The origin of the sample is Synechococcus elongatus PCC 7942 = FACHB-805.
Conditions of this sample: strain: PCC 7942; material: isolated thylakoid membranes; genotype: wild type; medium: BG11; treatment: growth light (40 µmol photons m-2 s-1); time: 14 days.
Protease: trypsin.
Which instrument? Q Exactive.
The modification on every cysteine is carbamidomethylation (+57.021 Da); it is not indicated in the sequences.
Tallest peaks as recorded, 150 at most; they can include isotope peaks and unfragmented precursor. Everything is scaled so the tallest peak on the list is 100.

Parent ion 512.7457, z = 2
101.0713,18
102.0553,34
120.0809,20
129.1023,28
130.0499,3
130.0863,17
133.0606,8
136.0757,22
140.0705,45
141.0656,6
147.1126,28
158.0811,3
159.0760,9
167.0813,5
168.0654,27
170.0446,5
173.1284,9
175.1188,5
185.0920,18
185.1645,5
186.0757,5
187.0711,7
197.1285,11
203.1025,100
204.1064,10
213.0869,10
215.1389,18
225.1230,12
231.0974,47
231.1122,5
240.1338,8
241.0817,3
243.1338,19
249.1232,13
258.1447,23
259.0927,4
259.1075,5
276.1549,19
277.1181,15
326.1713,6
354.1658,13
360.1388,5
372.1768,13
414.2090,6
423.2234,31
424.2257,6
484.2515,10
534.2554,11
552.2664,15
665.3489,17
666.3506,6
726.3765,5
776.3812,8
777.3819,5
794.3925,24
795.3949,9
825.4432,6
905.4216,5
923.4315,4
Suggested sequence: TEELEFEK (almost certain)
Monoisotopic mass: 1023.4761 Da
Mass error: +0.8 ppm
Bonds covered: 7 of 7
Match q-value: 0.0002
From protein: Protein translocase subunit SecA (secA, Q55357)
Location: 391-398
Taxon: Synechococcus elongatus
Fragment ions:
102.0553 → immonium E
120.0809 → immonium F
129.1023 → y1-H2O
130.0863 → y1-NH3
147.1126 → y1
203.1025 → a2
204.1064 → a2 isotope
213.0869 → b2-H2O
215.1389 → internal EL-CO
225.1230 → internal EL-H2O
231.0974 → b2
241.0817 → internal EE-H2O
243.1338 → internal EL
249.1232 → internal EF-CO
258.1447 → y2-H2O
259.0927 → internal EE
259.1075 → internal EF-H2O
276.1549 → y2
277.1181 → internal EF
354.1658 → internal EEL-H2O
360.1388 → b3
372.1768 → internal EEL
423.2234 → y3
424.2257 → y3 isotope
534.2554 → y4-H2O
552.2664 → y4
665.3489 → y5
666.3506 → y5 isotope
776.3812 → y6-H2O
777.3819 → y6-H2O isotope
794.3925 → y6
795.3949 → y6 isotope
905.4216 → y7-H2O
923.4315 → y7